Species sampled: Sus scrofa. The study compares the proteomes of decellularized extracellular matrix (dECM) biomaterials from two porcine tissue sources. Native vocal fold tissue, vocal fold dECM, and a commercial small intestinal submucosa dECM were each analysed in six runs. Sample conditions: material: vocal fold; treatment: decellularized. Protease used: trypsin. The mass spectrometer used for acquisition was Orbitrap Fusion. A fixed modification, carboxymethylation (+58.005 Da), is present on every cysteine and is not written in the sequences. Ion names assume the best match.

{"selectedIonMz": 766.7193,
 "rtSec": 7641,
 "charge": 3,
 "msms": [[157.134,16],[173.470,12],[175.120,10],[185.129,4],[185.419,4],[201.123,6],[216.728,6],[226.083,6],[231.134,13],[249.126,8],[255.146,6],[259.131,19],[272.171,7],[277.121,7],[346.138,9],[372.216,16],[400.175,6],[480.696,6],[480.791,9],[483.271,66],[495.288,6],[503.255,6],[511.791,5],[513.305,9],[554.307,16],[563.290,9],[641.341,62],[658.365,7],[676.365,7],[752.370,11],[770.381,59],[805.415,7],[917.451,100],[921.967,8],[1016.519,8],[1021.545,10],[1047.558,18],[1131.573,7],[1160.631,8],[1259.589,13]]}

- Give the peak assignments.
    917.451 y8
  483.271 y4
  641.341 y6
  770.381 y7
  554.307 y5
  157.134 a2
  1259.589 y11
  752.370 y7-H2O
  1021.545 b10-H2O
  175.120 y1
  513.305 b6
  1016.519 y9
  249.126 FE-CO internal
  277.121 FE internal
  272.171 y2
  658.365 b7-H2O
  676.365 b7
  495.288 b6-H2O
  255.146 y2-NH3
  201.123 TV internal
  185.129 b2

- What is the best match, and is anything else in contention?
  ALGSAIYYTVENVFESAPNPR
Match confidence: confident

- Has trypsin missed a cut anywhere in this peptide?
  It has none.

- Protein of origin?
  Collagen alpha-3(VI) chain (A0A8D0SRC2), residues 2485 to 2505; the same sequence is also encoded elsewhere (other genes: 18).

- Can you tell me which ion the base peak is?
  m/z 917.451 is identified as y8, representing the last 8 residues (FESAPNPR), charge 1+.

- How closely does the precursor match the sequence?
  We calculate m/z 766.7182, so the error is +1.4 ppm.